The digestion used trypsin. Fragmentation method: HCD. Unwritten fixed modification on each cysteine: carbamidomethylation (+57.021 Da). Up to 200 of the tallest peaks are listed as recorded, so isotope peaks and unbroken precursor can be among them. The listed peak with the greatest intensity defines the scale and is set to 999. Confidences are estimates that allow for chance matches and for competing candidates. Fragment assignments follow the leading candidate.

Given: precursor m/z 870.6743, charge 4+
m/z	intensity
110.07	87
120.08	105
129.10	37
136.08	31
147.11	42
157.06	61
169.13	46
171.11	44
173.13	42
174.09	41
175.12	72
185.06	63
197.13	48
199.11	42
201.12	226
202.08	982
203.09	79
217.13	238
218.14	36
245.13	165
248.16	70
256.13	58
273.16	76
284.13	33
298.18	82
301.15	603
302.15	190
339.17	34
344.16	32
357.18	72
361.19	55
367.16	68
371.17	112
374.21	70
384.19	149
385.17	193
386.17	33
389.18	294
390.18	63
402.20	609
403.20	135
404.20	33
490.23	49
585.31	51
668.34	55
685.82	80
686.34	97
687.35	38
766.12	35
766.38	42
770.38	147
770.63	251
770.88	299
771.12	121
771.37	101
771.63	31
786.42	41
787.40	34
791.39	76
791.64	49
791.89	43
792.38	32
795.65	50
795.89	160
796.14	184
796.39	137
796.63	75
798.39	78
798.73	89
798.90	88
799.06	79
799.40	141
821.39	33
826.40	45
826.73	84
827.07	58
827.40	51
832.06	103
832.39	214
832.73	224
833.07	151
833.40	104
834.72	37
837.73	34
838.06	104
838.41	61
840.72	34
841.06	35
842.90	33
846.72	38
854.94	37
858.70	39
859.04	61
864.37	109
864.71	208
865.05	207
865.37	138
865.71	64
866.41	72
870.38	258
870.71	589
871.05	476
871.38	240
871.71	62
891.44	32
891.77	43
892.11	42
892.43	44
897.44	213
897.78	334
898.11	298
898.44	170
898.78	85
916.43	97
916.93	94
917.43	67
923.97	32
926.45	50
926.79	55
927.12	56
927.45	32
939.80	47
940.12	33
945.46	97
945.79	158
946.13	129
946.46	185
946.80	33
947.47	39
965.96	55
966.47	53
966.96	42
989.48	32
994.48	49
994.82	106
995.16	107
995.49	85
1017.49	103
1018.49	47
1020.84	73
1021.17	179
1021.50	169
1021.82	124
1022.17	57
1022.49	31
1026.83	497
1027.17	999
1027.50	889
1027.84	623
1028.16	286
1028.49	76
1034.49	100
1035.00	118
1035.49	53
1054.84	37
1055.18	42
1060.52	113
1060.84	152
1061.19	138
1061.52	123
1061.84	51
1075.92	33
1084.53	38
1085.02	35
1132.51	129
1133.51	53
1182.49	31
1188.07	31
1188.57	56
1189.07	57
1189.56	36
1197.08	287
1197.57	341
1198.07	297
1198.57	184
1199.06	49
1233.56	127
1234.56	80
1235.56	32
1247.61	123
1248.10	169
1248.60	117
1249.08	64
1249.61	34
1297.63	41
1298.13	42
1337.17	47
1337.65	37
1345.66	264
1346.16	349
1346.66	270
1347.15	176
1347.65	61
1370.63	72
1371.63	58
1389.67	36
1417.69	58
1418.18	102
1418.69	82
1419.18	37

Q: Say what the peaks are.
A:
mz,ion
110.07,immonium H
120.08,immonium F
169.13,internal-PV-CO
171.11,internal-TP-CO
173.13,internal-VT-CO
174.09,a2
175.12,y1
185.06,b2-NH3
197.13,internal-PV
199.11,internal-TP
201.12,internal-VT
202.08,b2
203.09,b2 M+1
217.13,internal-PF-CO
218.14,internal-PF-CO M+1
245.13,internal-PF
273.16,a3
284.13,b3-NH3
298.18,internal-VTP
301.15,b3
302.15,internal-PFG
374.21,y3
384.19,b4-H2O
385.17,b4-NH3
386.17,b4-NH3 M+1
389.18,internal-PFGS
390.18,internal-PFGS M+1
402.20,b4
403.20,internal-TPFG
404.20,internal-TPFG M+1
585.31,internal-PFGSPV
685.82,y12^2+
766.38,b15-H2O^2+
786.42,y7
798.39,y21^3+
798.73,y21^3+ M+1
799.06,y21^3+ M+2
799.40,y21^3+ M+3
832.06,y22^3+
832.39,y22^3+ M+1
832.73,y22^3+ M+2
833.07,y22^3+ M+3
842.90,y15^2+
866.41,prec-NH3^4+
897.44,y24^3+
897.78,y24^3+ M+1
898.11,y24^3+ M+2
898.44,y24^3+ M+3
916.43,y16^2+
916.93,y16^2+ M+1
917.43,y16^2+ M+2
926.45,y25^3+
926.79,y25^3+ M+1
927.12,y25^3+ M+2
927.45,y25^3+ M+3
945.46,y26^3+
945.79,y26^3+ M+1
946.13,y26^3+ M+2
946.46,y26^3+ M+3
965.96,y17^2+
966.47,y17^2+ M+1
966.96,y17^2+ M+2
994.48,y27^3+
1017.49,y9
1018.49,y9 M+1
1026.83,y28^3+
1027.17,y28^3+ M+1
1027.50,y28^3+ M+2
1027.84,y28^3+ M+3
1034.49,y18^2+
1035.00,y18^2+ M+1
1035.49,y18^2+ M+2
1060.52,y29^3+
1060.84,y29^3+ M+1
1061.19,y29^3+ M+2
1061.52,y29^3+ M+3
1132.51,y10
1133.51,y10 M+1
1188.07,y21-H2O^2+
1188.57,y21-NH3^2+
1189.07,y21-NH3^2+ M+1
1197.08,y21^2+
1197.57,y21^2+ M+1
1198.07,y21^2+ M+2
1198.57,y21^2+ M+3
1233.56,y11
1234.56,y11 M+1
1235.56,y11 M+2
1247.61,y22^2+
1248.10,y22^2+ M+1
1248.60,y22^2+ M+2
1345.66,y24^2+
1346.16,y24^2+ M+1
1346.66,y24^2+ M+2
1347.15,y24^2+ M+3
1370.63,y12
1371.63,y12 M+1
1417.69,y26^2+
1418.18,y26^2+ M+1
1418.69,y26^2+ M+2
1419.18,y26^2+ M+3

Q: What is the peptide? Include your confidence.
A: SNVTPFGSPVTPEVHVFTNVHTDACANNIAQR
Chance of being right: 0.99
Could also be: nothing close

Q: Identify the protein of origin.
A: DNA-binding protein RFX7 (RFX7, Q2KHR2), residues 1191 to 1222.

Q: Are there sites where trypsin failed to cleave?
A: Missed sites: 0.

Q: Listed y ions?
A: y1, y3, y7, y9, y10, y11, y12, y15, y16, y17, y18, y21, y22, y24, y25, y26, y27, y28 and y29.

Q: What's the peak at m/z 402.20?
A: The peak at m/z 402.20 is b4: the first 4 residues (SNVT), charge 1+.